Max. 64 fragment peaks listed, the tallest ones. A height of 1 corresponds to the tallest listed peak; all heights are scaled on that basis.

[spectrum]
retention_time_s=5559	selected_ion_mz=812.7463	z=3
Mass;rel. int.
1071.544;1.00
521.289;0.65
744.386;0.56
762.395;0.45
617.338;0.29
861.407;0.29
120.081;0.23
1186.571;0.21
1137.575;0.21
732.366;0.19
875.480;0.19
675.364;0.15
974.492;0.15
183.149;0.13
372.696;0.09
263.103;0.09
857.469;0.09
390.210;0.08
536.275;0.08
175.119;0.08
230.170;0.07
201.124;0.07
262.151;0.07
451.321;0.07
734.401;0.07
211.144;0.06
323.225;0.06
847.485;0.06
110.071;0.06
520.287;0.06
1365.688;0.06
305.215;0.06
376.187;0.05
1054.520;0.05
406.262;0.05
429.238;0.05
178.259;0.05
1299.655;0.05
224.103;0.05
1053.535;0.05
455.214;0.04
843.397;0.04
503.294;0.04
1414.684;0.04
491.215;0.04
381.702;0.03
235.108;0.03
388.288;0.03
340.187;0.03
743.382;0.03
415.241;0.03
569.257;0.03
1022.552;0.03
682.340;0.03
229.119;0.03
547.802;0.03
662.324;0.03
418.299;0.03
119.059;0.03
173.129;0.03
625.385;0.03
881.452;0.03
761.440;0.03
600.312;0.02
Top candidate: (+304.21)-TDPGSIFDIDPLEDNIQSR [99%]
PTMs: a TMTpro tag on the N-terminus
Chemical formula: C99[13C]7H167N25[15N]2O38
Precursor error: +1.2 ppm
Matched intensity: 88%
Backbone bonds with an ion: 17 of 18
Observed mass: 2435.217 Da
Order not shown by the fragments: P3-G4
Peak assignments: 120.081 [Imm-F], 173.129 [internal-SI-CO], 175.119 [y1], 183.149 [internal-PL-CO], 201.124 [internal-SI], 211.144 [internal-PL], 229.119 [internal-DI], 235.108 [internal-FD-CO], 262.151 [y2], 263.103 [internal-FD], 305.215 [intact tag], 340.187 [internal-PLE], 376.187 [internal-IFD], 390.210 [y3], 406.262 [b1], 455.214 [internal-DPLE], 491.215 [internal-FDID], 503.294 [y4], 521.289 [b2], 536.275 [y9++], 569.257 [internal-PLEDN], 600.312 [y5-NH3], 617.338 [y5], 675.364 [b4], 682.340 [internal-PLEDNI], 732.366 [y6], 734.401 [a5], 744.386 [b5-H2O], 762.395 [b5], 843.397 [y7-H2O], 847.485 [a6], 857.469 [b6-H2O], 861.407 [y7], 875.480 [b6], 974.492 [y8], 1022.552 [b7], 1053.535 [y9-H2O], 1054.520 [y9-NH3], 1071.544 [y9], 1137.575 [b8], 1186.571 [y10], 1299.655 [y11], 1365.688 [b10], 1414.684 [y12]

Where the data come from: Sample from Mus musculus. Sample details: material: heart. Proteins were subjected to digestion with trypsin. For these measurements the instrument was Orbitrap Fusion Lumos and fragmentation was done by HCD.